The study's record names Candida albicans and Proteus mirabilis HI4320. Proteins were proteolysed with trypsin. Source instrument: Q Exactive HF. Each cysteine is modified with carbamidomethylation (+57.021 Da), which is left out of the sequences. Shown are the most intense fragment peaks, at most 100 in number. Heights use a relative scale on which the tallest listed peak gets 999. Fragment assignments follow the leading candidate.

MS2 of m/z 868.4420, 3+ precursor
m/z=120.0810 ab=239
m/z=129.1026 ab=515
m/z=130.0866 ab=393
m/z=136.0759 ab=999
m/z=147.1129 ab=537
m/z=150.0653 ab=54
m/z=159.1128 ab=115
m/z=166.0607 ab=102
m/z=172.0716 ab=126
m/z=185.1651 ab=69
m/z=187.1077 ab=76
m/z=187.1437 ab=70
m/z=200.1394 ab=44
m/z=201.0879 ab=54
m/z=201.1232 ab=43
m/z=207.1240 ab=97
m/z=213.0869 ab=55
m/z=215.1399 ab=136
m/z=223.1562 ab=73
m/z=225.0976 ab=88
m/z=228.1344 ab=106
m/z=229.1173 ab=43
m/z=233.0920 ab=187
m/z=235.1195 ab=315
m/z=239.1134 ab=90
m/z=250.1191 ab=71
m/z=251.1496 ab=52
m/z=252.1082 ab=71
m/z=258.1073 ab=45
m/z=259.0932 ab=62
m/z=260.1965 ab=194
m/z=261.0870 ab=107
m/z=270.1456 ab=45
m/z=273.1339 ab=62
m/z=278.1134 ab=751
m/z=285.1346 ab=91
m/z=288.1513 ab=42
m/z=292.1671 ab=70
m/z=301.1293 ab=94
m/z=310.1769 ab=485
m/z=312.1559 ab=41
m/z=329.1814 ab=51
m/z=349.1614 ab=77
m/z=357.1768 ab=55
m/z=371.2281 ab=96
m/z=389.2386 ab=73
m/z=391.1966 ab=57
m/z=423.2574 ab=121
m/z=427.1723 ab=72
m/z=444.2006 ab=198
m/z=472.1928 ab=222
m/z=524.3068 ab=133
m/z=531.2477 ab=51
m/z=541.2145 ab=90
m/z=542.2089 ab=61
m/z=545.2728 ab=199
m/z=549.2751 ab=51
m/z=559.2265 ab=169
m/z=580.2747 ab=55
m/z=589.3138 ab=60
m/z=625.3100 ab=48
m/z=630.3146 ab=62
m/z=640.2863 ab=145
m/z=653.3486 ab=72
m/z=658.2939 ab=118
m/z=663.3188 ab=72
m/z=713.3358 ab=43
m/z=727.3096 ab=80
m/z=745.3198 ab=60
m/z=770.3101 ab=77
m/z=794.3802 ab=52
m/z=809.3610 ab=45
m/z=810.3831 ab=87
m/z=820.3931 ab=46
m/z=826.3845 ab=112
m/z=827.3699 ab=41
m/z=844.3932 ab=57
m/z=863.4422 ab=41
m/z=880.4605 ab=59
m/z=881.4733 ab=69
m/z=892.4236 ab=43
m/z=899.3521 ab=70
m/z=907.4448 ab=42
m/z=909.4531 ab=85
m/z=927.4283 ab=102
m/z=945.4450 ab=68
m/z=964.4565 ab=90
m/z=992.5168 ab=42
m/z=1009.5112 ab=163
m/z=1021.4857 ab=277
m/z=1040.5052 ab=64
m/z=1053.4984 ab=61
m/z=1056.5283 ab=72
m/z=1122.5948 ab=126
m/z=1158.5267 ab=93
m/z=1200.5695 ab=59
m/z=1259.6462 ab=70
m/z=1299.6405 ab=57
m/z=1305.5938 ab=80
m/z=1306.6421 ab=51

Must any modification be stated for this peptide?
None to report.

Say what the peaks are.
136.0759: Imm-Y, 147.1129: y_1, 129.1026: y_1-18, 310.1769: y_2, 130.0866: y_1-17, 472.1928: b_4, 444.2006: a_4, 559.2265: b_5, 1009.5112: y_8, 640.2863: b_6-18, 524.3068: y_4, 172.0716: b_2, 1122.5948: y_9, 423.2574: y_3, 658.2939: b_6, 826.3845: b_8-18, 927.4283: b_9-18, 541.2145: b_5-18, 727.3096: b_7-18, 653.3486: y_5, 1259.6462: y_10, 292.1671: y_2-18, 945.4450: b_9, 1040.5052: b_19^2+, 542.2089: b_5-17, 745.3198: b_7, 880.4605: y_7, 844.3932: b_8, 357.1768: internal EQV, 329.1814: internal TIN, 827.3699: b_8-17, 863.4422: y_7-17

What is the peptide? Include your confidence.
#1 GNYHSVSVTINATHIEQVETLYK (prob. 99%)
Further peaks fit a co-eluting peptide: YNLPHNSLNFVFHGGSGSSAEEIK (3+, m/z 868.75): 260.1965: y_2, 278.1134: b_2, 389.2386: y_3, 391.1966: b_3, 589.3138: y_5, 625.3100: b_5, 964.4565: y_10, 1200.5695: b_10, 1299.6405: b_11